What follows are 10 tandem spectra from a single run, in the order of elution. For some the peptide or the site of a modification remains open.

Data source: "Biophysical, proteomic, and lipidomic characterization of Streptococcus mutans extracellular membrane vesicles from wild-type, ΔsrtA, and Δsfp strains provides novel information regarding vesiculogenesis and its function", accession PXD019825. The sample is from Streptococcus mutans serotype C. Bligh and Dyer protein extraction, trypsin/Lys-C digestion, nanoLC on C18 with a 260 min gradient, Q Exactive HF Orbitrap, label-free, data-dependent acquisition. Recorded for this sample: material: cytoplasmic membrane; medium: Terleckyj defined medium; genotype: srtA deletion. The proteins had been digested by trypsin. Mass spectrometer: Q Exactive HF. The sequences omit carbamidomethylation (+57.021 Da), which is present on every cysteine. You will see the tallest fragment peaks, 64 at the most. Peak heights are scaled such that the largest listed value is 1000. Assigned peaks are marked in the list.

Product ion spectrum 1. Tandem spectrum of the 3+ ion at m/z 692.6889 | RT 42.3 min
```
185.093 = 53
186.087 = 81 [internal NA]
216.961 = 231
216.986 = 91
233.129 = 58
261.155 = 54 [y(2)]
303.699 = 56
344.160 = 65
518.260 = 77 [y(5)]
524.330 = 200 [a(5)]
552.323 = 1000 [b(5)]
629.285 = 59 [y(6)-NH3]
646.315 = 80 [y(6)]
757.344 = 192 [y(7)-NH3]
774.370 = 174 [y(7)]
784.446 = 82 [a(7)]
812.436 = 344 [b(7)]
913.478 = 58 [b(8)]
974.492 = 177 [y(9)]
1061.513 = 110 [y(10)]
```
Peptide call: RNAPLPYTTSSLQQDAANK picked at isotope +1 (confident)

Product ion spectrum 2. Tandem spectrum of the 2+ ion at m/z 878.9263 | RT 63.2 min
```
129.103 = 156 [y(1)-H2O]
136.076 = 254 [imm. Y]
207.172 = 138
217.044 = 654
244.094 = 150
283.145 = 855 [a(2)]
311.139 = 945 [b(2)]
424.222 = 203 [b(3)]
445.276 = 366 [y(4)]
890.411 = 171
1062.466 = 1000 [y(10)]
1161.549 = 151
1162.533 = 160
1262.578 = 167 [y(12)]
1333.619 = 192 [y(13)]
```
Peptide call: FYIATVGN[Deamidated]NSEDAQVK (leaning); alternatively FYIATVGNN[Deamidated]SEDAQVK (doubtful)
Positional isomers that this scan does not fully resolve.

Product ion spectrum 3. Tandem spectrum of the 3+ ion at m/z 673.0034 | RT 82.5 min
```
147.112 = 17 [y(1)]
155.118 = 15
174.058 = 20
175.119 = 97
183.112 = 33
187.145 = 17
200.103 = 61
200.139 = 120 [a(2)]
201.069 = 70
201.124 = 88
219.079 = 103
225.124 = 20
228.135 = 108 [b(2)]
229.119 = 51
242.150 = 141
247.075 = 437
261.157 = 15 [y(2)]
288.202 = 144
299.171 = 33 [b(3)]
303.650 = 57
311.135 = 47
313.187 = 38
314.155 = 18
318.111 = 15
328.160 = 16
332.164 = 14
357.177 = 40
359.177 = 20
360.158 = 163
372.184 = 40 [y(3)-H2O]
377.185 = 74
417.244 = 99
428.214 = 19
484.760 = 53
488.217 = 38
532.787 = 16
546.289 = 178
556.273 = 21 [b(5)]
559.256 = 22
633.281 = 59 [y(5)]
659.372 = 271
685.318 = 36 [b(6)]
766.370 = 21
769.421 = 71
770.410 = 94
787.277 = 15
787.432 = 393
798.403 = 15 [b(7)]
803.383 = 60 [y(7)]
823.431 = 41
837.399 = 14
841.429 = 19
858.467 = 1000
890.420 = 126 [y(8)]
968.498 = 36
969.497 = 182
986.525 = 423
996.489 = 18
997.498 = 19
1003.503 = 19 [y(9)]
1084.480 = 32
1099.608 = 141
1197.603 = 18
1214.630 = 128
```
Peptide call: NLAQEELNTLSGINEENK picked at isotope +1 (fairly confident)

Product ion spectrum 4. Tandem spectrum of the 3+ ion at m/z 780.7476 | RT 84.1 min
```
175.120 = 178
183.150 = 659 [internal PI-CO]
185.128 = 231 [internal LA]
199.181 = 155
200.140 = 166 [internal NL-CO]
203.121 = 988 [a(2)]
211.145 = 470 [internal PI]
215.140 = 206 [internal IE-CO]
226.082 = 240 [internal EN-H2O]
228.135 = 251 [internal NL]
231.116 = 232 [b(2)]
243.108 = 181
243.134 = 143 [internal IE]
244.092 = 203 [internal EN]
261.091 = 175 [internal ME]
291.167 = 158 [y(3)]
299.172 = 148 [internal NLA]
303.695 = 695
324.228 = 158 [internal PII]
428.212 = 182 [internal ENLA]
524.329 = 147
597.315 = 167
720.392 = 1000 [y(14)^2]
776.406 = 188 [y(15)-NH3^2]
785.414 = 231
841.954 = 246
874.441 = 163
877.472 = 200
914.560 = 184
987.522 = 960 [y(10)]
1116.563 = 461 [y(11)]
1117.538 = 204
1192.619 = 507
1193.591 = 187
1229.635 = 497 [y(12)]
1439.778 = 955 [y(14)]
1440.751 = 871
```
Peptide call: VMENLAIEPIIEPIRGGTDGSK picked at isotope +1 (fairly confident)

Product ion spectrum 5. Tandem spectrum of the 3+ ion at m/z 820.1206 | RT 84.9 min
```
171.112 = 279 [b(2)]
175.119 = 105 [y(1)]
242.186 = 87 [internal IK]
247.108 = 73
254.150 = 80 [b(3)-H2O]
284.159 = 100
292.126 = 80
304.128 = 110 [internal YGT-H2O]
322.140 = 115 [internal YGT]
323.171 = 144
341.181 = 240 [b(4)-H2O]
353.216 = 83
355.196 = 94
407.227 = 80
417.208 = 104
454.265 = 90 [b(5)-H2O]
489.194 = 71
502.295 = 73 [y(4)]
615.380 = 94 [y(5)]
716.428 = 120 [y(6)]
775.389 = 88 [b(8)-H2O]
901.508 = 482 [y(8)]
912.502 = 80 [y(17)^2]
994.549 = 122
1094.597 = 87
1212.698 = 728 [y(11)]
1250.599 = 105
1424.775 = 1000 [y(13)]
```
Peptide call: VATSIYGTIKPDPTLGQTIE[Methyl]IAR (tentative)

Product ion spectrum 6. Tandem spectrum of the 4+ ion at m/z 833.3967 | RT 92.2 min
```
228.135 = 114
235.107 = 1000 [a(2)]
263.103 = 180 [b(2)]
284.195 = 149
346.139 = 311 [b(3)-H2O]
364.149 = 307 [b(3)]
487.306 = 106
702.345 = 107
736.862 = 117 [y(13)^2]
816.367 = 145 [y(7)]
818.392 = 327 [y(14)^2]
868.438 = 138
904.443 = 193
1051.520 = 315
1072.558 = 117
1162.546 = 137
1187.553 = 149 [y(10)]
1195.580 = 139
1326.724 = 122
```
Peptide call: DFTIESWKSDTDGLVYATIKENHQSDAMK picked at isotope +1 (tentative)

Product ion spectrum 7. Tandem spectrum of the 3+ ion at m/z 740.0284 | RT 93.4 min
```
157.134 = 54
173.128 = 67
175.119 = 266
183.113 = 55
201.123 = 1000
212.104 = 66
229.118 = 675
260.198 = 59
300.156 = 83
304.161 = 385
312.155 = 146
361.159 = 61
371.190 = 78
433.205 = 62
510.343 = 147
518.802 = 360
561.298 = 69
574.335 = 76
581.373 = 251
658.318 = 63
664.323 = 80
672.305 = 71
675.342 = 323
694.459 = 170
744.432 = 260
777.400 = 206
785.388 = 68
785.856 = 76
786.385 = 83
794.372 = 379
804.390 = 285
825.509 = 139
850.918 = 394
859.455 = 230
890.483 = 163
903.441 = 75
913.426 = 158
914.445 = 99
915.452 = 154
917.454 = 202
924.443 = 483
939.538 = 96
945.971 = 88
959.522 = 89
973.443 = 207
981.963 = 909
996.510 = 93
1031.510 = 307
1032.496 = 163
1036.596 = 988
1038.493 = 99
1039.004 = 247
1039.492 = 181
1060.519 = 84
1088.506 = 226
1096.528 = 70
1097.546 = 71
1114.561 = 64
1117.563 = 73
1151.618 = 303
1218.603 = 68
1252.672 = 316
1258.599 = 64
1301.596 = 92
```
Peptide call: no peptide assigned

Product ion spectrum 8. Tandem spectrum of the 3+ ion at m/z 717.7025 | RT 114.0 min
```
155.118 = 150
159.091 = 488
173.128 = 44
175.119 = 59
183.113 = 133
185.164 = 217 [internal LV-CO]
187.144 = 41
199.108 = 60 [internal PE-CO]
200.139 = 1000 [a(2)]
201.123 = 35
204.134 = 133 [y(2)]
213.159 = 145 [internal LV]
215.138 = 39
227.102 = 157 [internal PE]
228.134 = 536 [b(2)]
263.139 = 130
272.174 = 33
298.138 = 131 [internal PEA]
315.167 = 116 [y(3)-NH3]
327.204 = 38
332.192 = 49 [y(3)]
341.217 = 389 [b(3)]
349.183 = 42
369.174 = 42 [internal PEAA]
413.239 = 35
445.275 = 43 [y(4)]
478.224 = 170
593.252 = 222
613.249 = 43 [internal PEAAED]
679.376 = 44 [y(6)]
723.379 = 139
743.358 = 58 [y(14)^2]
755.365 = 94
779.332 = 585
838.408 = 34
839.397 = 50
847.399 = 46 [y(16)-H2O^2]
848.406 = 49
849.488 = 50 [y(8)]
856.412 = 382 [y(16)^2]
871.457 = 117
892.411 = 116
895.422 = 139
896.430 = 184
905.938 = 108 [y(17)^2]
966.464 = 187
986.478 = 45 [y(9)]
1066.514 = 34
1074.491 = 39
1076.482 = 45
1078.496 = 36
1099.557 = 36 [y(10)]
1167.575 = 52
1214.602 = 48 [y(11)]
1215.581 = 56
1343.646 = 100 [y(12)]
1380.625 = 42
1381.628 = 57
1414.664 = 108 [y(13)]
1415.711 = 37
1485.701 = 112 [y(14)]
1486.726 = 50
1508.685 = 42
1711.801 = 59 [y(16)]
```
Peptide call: NILVPEAAEDLDGLAYLQGK + a sodium ion in place of a proton (+21.982 Da) (site open) (fairly confident)

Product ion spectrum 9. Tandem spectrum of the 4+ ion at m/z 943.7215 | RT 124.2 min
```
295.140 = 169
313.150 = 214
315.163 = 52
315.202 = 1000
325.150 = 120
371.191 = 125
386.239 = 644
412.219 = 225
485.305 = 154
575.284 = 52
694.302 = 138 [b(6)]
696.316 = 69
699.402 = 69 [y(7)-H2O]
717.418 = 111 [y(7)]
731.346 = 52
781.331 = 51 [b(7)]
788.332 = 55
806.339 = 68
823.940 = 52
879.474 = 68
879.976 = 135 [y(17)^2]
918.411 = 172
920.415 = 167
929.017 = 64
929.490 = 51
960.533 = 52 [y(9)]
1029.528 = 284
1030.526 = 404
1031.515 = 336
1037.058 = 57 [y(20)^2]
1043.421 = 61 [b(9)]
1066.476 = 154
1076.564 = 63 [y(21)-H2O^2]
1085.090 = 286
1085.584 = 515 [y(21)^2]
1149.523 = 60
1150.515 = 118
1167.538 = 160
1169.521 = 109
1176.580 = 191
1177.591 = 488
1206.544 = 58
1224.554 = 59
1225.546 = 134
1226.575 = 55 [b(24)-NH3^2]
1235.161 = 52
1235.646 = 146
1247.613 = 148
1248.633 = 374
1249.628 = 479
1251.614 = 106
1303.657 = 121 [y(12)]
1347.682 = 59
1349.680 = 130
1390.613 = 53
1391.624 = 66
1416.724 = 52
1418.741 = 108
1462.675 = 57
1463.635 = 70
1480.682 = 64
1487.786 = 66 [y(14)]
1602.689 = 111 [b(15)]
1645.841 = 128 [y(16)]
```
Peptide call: GDKTEYSFDSGSTNLPSQVLSAALN[Deamidated]LDKDGVSDVIK (fairly confident)

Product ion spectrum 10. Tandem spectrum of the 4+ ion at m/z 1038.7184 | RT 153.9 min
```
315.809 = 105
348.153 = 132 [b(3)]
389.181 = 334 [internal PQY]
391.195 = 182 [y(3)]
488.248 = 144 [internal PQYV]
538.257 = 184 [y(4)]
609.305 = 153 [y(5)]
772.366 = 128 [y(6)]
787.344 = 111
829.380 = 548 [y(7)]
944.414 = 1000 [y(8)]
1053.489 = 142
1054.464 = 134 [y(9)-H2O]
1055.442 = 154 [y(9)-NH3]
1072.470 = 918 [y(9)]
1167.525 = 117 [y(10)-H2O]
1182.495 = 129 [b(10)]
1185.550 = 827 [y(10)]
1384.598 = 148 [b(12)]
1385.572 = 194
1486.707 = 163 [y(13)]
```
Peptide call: FAEWGVTDFEMAPQYVSSTDGSFLDSVIQN[Deamidated]GYAFTDR (fairly confident)